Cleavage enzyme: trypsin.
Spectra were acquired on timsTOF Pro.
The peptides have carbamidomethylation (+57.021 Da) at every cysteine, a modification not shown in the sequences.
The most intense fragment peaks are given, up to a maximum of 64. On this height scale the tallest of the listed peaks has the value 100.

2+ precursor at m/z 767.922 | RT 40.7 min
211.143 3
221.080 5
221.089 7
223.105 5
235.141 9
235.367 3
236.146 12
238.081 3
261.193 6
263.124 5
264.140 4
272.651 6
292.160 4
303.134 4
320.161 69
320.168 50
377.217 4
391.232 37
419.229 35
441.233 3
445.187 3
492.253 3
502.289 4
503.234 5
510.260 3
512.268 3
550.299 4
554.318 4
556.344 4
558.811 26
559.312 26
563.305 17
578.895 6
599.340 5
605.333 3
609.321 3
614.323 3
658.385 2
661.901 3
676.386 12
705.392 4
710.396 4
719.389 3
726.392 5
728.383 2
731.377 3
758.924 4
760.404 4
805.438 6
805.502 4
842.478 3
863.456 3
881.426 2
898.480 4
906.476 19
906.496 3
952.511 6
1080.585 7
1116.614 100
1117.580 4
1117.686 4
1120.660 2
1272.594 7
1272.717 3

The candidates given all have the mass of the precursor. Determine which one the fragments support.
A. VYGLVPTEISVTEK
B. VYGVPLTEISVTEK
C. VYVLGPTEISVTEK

The answer is B, VYGVPLTEISVTEK. Matched ions (b and y): 6 for A, 9 for B and 5 for C.

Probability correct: 0.99
Peak identities: 563.305: y5, 676.386: y6, 805.438: y7, 906.476: y8, 1116.614: y10, 558.811: y10 2+, 1272.717: y12, 320.161: b3, 419.229: b4, 658.385: y6-H2O, 550.299: y10-NH3 2+, 599.340: y11-H2O 2+, 235.141: a2, 391.232: a4, 758.924: precursor-H2O 2+, 211.143: internal PL, 441.233: internal PLTE, 554.318: internal PLTEI, 559.312: y10 2+ isotope